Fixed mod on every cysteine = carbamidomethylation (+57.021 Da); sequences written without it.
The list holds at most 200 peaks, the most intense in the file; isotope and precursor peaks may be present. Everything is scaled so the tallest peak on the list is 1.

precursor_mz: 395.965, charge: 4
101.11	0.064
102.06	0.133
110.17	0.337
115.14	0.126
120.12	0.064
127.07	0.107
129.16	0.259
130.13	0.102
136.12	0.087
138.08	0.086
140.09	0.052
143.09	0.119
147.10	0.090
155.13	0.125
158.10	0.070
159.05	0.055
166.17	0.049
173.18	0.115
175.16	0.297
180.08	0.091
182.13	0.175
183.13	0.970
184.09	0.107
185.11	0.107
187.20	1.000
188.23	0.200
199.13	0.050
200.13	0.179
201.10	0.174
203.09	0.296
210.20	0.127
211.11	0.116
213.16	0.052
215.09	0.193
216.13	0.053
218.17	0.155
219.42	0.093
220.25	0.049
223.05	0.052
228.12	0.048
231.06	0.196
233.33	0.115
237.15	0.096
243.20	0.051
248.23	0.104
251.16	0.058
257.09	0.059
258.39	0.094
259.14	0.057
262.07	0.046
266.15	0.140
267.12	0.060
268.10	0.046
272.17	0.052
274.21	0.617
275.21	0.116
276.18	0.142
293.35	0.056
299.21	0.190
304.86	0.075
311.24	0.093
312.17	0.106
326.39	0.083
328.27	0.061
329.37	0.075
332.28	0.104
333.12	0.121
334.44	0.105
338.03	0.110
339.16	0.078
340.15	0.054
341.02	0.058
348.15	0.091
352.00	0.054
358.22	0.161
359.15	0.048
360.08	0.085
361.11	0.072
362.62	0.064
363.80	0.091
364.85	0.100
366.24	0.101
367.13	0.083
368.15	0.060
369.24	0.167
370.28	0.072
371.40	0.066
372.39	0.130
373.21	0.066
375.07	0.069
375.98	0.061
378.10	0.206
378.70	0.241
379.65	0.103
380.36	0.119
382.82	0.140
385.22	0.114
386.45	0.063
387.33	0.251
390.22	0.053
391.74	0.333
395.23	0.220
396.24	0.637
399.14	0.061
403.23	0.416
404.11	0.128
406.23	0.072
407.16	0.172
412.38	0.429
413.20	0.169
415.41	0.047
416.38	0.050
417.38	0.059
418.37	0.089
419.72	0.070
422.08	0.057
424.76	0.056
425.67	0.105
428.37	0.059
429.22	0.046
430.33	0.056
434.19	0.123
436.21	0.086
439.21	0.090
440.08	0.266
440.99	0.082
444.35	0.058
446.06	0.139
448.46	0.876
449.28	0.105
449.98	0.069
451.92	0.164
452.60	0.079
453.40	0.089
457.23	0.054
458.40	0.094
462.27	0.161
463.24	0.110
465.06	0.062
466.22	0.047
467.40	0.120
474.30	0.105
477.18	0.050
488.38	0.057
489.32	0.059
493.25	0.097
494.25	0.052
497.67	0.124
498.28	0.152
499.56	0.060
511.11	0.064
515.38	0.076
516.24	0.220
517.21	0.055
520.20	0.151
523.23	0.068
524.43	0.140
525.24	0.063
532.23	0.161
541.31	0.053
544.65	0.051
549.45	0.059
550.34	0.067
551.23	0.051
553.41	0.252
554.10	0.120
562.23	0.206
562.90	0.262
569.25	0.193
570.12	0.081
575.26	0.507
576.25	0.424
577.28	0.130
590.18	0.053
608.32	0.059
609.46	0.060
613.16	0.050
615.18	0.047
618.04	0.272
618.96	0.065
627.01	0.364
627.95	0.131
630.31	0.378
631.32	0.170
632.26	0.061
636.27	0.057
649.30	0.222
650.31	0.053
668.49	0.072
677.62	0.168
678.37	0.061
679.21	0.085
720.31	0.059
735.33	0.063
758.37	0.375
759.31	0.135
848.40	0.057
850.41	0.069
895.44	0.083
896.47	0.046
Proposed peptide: QVTEEVHKNIEVR
ID confidence: 99%
Mods: none; Molecular formula: C67H113N21O23; Calculated monoisotopic mass: 1579.8318 Da; Intensity explained: 23%; Backbone bonds with an ion: 9 of 12; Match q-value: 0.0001; Species: Mus musculus; Precursor neutral mass: 1579.831 Da; Residues the ladder does not order: Q1-V2, E4-V6
Fragment ions: 101.11 [a1] | 110.17 [immonium H] | 175.16 [y1] | 200.13 [a2] | 228.12 [b2] | 274.21 [y2] | 385.22 [y3-H2O] | 391.74 [p-H2O⁴⁺] | 403.23 [y3] | 404.11 [y3 iso1] | 412.38 [b7²⁺] | 448.46 [y7²⁺] | 498.28 [y4-H2O or y8²⁺] | 516.24 [y4] | 517.21 [y4 iso1] | 569.25 [b5-H2O] | 570.12 [b5-H2O iso1] | 627.01 [y10²⁺] | 630.31 [y5] | 631.32 [y5 iso1] | 758.37 [y6] | 759.31 [y6 iso1] | 895.44 [y7] | 896.47 [y7 iso1]

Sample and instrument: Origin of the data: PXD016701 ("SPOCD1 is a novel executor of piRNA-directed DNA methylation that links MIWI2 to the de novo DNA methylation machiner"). organism=Mus musculus. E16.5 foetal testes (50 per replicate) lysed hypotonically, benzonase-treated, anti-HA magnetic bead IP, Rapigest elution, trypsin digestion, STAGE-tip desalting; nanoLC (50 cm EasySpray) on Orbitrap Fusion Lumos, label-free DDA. The sample: material: foetal testis; time: embryonic day 16.5; genotype: Spocd1 HA-tagged (Spocd1HA/+); treatment: benzonase; extract: anti-HA immunoprecipitation. Protease for the digest: trypsin. Acquisition details: instrument Orbitrap Fusion Lumos, fragmentation HCD. Fragment tolerance: 0.5 m/z.